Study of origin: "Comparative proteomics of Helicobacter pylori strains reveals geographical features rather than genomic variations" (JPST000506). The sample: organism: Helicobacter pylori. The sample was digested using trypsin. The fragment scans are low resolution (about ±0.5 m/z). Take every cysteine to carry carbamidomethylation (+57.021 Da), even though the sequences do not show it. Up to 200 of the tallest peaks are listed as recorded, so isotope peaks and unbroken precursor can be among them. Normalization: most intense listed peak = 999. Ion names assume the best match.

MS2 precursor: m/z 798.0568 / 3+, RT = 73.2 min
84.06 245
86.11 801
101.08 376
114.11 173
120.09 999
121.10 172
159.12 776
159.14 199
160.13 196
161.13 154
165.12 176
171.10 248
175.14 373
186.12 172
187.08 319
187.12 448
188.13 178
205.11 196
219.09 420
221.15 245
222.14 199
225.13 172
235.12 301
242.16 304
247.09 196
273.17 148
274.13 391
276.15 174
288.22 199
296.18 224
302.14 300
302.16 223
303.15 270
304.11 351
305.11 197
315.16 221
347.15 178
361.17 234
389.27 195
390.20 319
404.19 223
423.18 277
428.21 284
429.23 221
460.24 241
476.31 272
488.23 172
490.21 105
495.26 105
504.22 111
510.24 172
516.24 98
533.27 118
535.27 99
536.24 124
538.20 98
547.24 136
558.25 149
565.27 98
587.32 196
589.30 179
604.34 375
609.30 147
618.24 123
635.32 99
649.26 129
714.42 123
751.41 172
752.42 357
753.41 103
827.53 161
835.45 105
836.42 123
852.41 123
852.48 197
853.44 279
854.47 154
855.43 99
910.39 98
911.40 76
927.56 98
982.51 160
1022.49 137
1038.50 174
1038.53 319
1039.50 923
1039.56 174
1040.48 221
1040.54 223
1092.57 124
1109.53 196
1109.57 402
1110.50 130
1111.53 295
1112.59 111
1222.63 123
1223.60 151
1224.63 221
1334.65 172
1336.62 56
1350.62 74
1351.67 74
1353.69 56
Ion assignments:
175.14 → y1
288.22 → y2
389.27 → y3
476.31 → y4
604.34 → y5
751.41 → y6
852.48 → y7
1038.53 → y9
1109.57 → y10
1222.63 → y11
1350.62 → y12
187.12 → b2
302.14 → b3
490.21 → b5
1353.69 → b13
587.32 → y5-NH3
835.45 → y7-NH3
1092.57 → y10-NH3
910.39 → b9-H2O
1336.62 → b13-NH3
159.12 → a2
274.13 → a3
609.30 → a6
86.11 → imm L/I
120.09 → imm F
1110.50 → y10 isotope
1351.67 → y12 isotope
Interpretation: SVDMGFFSGIQLAGETFQSTLR as its M+1 isotope
Conf.: possible
Competing matches: SVDMGFFSGIQLAGETFQ[+0.9840]STLR (unlikely); SVDMGFFSGIQ[+0.9840]LAGETFQSTLR (unlikely)
Observed mass: 2391.149 Da (M+1 peak)